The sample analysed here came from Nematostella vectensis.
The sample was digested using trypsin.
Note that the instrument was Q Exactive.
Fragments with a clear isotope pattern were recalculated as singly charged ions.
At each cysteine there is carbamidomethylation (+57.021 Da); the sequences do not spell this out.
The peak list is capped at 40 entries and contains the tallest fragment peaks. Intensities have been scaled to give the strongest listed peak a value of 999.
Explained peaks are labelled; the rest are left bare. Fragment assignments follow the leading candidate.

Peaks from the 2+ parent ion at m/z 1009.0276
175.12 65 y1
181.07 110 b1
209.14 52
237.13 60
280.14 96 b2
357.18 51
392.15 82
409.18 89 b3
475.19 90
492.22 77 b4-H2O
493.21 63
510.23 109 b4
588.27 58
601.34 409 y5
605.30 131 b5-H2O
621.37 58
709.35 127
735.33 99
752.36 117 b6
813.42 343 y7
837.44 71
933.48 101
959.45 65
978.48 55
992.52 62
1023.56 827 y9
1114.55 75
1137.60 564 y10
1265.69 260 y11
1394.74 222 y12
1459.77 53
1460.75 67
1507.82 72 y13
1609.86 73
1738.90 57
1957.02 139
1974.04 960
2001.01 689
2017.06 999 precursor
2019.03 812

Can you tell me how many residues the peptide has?
The peptide has 17 residues.

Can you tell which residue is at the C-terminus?
R (arginine).

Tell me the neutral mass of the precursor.
Computed: 2016.041 Da. Method: (m/z − 1.00728) × 2.

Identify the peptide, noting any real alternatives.
1) (carb)-HVETLEKNPLPDAQNIR | 90%

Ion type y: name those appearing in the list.
y1, y5, y7, y9, y10, y11, y12 and y13.

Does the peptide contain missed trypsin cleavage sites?
Missed cleavage count: 1; located after K7.

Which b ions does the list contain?
b1, b2, b3, b4 and b6.

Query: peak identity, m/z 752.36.
Ion b6 is the peak at m/z 752.36: the first 6 residues (HVETLE), charge 1+.